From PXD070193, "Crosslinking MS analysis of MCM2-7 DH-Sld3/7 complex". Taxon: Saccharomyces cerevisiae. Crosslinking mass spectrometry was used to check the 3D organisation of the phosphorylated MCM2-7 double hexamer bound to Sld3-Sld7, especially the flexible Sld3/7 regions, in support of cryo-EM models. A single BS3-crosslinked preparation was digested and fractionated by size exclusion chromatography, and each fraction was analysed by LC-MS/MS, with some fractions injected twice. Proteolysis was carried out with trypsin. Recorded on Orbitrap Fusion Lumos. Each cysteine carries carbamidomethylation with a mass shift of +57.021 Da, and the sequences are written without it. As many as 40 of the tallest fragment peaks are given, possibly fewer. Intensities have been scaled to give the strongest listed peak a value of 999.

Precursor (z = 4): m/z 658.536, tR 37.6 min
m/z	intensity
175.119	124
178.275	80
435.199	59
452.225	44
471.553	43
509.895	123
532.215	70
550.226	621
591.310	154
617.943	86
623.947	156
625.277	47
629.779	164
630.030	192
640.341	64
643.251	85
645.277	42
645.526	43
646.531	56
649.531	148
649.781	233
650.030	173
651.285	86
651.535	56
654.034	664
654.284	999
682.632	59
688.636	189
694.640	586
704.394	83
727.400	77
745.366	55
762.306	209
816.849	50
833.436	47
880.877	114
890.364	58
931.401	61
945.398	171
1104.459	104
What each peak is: 175.12: y1 | 435.20: b3 | 471.55: y11^3 | 509.90: y12^3 | 532.22: b4-18 | 550.23: b4 | 591.31: y5 | 623.95: y15^3 | 629.78: y20^4 | 630.03: y20^4+i | 643.25: b15^3 | 654.03: parent-18^4 | 654.28: parent-17^4 | 694.64: y17^3 | 704.39: y6 | 762.31: b6 | 816.85: b13^2 | 880.88: b14^2 | 890.36: b7 | 1104.46: b9
Putative peptide: DRYDPDQVDDREQQELSLSER + a calcium ion in place of two protons (+37.947 Da) (site open) (very likely, 90%)
Source protein: DNA replication licensing factor MCM2 (MCM2, P29469)
Location: 89-109
Organism: Saccharomyces cerevisiae